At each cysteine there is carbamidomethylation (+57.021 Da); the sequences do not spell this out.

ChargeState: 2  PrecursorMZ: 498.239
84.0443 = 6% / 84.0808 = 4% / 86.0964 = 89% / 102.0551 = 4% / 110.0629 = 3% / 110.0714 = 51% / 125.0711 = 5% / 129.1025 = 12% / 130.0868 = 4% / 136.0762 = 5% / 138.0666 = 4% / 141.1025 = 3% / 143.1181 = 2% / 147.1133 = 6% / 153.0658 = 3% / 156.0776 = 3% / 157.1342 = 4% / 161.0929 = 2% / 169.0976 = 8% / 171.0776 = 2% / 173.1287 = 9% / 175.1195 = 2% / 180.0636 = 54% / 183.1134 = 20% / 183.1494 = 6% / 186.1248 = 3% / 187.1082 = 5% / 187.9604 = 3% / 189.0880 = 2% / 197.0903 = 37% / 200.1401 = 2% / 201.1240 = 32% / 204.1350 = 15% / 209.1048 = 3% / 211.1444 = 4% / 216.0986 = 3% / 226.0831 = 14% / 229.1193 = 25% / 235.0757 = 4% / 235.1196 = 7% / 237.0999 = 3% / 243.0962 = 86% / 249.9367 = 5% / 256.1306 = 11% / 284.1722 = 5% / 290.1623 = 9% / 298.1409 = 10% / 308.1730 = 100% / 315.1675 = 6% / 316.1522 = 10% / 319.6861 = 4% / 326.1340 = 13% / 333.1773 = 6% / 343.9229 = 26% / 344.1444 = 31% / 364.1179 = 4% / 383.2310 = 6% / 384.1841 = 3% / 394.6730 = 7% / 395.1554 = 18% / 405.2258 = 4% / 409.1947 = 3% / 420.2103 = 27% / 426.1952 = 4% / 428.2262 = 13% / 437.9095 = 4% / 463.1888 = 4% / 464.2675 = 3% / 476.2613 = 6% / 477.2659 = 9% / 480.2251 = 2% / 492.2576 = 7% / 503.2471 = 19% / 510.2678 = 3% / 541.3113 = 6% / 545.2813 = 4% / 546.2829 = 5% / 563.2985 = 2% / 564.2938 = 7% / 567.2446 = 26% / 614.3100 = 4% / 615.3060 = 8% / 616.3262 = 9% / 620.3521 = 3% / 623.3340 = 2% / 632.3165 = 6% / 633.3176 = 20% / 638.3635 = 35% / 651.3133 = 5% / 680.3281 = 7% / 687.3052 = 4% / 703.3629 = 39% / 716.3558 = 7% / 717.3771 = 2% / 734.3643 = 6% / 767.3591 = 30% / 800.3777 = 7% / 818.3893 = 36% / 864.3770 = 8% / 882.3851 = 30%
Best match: LDSLM(+15.99)SEGK
Confidence in the match: 0.99
Mods: oxidation on M5; Formula: C40H70N10O17S; Explained intensity: 38%; Backbone bonds with an ion: 8 of 8; Source protein: Dedicator of cytokinesis protein 4 (DOCK4, Q8N1I0); Organism: Homo sapiens; Precursor neutral mass: 994.463 Da; Order taken from the database: none
Assignments: immonium E-H2O at 84.0443, immonium K-NH3 at 84.0808, immonium L/I at 86.0964, immonium E at 102.0551, y1-H2O at 129.1025, y1-NH3 at 130.0868, y1 at 147.1133, y2-H2O at 186.1248, y2-NH3 at 187.1082, a2 at 201.1240, y2 at 204.1350, b2 at 229.1193, b3-H2O at 298.1409, y3-H2O at 315.1675, b3 at 316.1522, y3 at 333.1773, int M(+15.99)SE at 364.1179, y7++ at 384.1841, y4 at 420.2103, int DSLM(+15.99) at 463.1888, y5-CH4SO at 503.2471, y5 at 567.2446, y6-CH4SO at 616.3262, y6 at 680.3281, y7-CH4SO at 703.3629, y7 at 767.3591, y8-CH4SO at 818.3893, y8-H2O at 864.3770, y8 at 882.3851

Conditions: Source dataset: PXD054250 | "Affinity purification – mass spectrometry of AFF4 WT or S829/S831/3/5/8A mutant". organism=Homo sapiens. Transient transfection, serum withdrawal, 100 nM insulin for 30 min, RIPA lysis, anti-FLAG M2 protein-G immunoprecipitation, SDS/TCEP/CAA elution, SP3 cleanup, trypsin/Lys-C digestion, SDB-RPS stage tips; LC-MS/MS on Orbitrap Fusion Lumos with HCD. Protease used: trypsin. The experiment used Orbitrap Fusion Lumos as its mass spectrometer. Fragment peaks have been charge-reduced to 1+ wherever their charge could be determined.